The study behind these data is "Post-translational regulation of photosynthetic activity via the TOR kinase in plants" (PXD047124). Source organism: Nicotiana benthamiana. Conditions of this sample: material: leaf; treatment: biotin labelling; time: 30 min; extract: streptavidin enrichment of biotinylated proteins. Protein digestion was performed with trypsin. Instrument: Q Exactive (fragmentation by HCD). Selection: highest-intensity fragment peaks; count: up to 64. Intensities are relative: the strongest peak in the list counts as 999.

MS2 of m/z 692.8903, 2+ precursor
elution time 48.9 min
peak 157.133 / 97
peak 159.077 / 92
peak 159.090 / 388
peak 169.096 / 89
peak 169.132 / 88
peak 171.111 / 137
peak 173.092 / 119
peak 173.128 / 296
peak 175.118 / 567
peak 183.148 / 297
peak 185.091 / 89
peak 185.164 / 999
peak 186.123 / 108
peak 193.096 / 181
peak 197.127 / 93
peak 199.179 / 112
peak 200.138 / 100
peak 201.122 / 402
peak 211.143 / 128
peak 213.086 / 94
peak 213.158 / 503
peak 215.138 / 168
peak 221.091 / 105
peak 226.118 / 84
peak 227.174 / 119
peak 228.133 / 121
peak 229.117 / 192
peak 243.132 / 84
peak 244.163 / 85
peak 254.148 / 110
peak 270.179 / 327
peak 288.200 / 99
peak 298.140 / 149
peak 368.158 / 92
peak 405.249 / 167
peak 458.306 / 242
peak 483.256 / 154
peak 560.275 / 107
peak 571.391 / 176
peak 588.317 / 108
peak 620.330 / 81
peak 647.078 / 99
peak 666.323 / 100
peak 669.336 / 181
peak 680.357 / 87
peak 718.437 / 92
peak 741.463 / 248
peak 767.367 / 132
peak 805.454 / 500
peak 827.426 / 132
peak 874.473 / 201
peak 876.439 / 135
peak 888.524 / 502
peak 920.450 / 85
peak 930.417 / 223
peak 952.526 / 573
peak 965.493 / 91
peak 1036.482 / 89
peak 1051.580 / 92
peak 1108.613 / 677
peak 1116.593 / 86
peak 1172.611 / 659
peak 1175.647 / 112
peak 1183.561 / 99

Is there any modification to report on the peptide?
Yes, record oxidation on M7.

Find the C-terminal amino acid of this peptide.
Arginine, symbol R.

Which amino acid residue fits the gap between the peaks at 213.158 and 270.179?
The match is glycine (G): gap 57.021, residue mass 57.021.

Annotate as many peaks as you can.
175.118 (y1+), 288.200 (y2+), 458.306 (y4+), 571.391 (y5+), 805.454 (y7+), 952.526 (y8+), 1172.611 (y10+), 213.158 (b2+), 270.179 (b3+), 741.463 (y7-CH4SO+), 888.524 (y8-CH4SO+), 1108.613 (y10-CH4SO+), 185.164 (a2+), 368.158 (GYF internal)

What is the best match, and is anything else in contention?
VLGYFSM[Oxidation]IGLLR
Posterior probability: 90%

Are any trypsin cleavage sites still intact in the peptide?
Missed cleavages: none.

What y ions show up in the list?
y1, y2, y4, y5, y7, y8 and y10.